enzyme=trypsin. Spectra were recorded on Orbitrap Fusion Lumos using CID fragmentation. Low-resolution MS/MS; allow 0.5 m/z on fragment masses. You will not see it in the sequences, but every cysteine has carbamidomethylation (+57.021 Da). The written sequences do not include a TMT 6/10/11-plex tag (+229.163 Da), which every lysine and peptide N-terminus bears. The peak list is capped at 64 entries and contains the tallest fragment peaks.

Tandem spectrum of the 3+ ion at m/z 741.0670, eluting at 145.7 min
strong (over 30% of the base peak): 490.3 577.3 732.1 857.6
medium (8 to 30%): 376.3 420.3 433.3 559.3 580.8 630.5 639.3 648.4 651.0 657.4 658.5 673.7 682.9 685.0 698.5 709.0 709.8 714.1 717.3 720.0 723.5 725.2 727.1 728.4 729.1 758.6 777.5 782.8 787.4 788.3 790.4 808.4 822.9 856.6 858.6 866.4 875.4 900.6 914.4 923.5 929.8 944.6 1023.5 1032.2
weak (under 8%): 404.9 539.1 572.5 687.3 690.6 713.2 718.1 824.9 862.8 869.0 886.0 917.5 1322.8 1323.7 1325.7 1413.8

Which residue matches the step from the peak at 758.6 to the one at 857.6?
Gap 99.0: valine (V), residue mass 99.1.

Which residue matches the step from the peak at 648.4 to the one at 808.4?
A residue mass of 160.0, that of cysteine (C) with carbamidomethylation, matches the observed gap of 160.0.

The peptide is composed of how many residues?
18 amino acid residues.

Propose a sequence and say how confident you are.
LNTVTVSPDGSLCASGGK
Reliability: 0.99

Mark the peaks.
ion	m/z
y1	376.3
y2	433.3
y3	490.3
y4	577.3
y5	648.4
y6	808.4
y6^2	404.9
y12^2	682.9
y13^2	732.1
y14^2	782.8
b4	657.4
b5	758.6
b6	857.6
b7	944.6
b11^2	651.0
b12	1413.8
b13^2	787.4
b14^2	822.9
b15^2	866.4
b17^2	923.5
y4-H2O	559.3
y13-H2O^2	723.5
b12-H2O^2	698.5
b16-H2O^2	886.0
y11^2 or b4-H2O	639.3
b4 isotope	658.5
b6 isotope	858.6

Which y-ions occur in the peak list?
y1, y2, y3, y4, y5, y6, y12, y13 and y14.